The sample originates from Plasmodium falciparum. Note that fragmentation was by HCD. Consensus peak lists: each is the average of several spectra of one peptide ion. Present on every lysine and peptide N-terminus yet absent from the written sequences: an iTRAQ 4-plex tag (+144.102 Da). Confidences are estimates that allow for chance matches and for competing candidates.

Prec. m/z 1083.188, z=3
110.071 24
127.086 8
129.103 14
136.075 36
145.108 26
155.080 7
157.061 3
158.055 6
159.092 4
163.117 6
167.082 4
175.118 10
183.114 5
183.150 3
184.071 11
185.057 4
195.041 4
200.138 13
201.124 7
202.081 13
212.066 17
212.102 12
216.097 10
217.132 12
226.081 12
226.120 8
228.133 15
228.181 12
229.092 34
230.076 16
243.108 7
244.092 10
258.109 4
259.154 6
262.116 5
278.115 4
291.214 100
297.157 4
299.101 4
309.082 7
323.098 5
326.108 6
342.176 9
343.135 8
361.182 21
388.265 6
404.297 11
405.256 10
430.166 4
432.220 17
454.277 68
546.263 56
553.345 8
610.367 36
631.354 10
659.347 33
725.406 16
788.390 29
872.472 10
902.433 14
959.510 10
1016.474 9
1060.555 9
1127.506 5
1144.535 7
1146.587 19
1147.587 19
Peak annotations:
- 291.214: y1 +K
- 454.277: y2 +Y
- 553.345: y3 +V
- 610.367: y4 +G
- 1146.587: y9
- 361.182: b2 +TD
- 432.220: b3 +A
- 546.263: b4 +N
- 659.347: b5 +L
- 788.390: b6 +E
- 902.433: b7 +N
- 1016.474: b8 +N
- 1144.535: b9 +Q
- 1127.506: b9-NH3
- 631.354: a5
- 127.086: internal-GP-CO
- 155.080: internal-GP
- 183.114: internal-IS-H2O
- 184.071: internal-SN-H2O
- 200.138: internal-NL-CO
- 201.124: internal-IS
- 202.081: internal-SN
- 216.097: internal-EN-CO
- 226.081: internal-EN-H2O
- 228.133: internal-NL
- 229.092: internal-NN
- 243.108: internal-NQ
- 244.092: internal-EN
- 262.116: internal-FN
- 342.176: internal-NNI
- 343.135: internal-NNN
- 430.166: internal-SNNN
- 136.075: immonium Y
- 145.108: cleaved tag
- 1147.587: y9 isotope
Peptide call: TDANLENNQNGPFSNNNISTSFNGVYK - 0.99
Modified residues: only the fixed ones
Molecular formula: C133[13C]6H211N39[15N]2O49
Matched intensity: 72%
Backbone bonds with an ion: 13 of 26